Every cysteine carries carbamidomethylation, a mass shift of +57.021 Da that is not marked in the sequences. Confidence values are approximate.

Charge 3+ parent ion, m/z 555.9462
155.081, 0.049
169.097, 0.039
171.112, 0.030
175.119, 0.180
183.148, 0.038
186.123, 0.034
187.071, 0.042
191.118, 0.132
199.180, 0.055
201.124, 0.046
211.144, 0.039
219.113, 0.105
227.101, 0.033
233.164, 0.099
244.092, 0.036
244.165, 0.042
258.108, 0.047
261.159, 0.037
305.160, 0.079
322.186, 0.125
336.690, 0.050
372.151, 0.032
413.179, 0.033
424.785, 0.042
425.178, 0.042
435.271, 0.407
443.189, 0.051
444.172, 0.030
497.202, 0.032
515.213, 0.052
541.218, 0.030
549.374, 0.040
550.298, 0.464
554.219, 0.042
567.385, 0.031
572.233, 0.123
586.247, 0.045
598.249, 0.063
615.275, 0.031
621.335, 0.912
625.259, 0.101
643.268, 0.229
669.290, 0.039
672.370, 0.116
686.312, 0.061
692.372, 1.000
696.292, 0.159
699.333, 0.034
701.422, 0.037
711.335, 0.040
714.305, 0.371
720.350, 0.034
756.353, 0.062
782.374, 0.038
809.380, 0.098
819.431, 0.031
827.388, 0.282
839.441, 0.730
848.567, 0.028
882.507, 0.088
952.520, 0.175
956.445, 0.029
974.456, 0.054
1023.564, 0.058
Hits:
1. AGAGGEEAALFAADLFR, near certain, 99%
Modifications: none; Elemental formula: C74H112N20O24; Precursor mass error: +0.6 ppm; Protein match: Peptide chain release factor 1 (prfA, O67032); Stretches of unproven order: A1-E6
Explained peaks: 175.119: y1; 187.071: internal-GE; 191.118: internal-FA-CO; 219.113: internal-FA; 233.164: internal-LF-CO; 244.092: internal-GGE; 258.108: internal-AAD; 261.159: internal-LF; 305.160: y2-NH3; 322.186: y2; 425.178: b6-H2O; 435.271: y3; 443.189: b6; 550.298: y4; 554.219: b7-H2O; 572.233: b7; 615.275: a8; 621.335: y5; 625.259: b8-H2O; 643.268: b8; 686.312: a9; 692.372: y6; 696.292: b9-H2O; 714.305: b9; 809.380: b10-H2O; 827.388: b10; 839.441: y7; 952.520: y8; 956.445: b11-H2O; 974.456: b11; 1023.564: y9

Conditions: Biological source: Aquifex aeolicus. Sample conditions: strain: VF5; material: cells; medium: SME mineral medium with thiosulfate under H2/CO2; time: late exponential phase; extract: total protein extract (5% SDS), S-Trap digestion. Protease used: trypsin. Instrument = Q Exactive; fragmentation = HCD.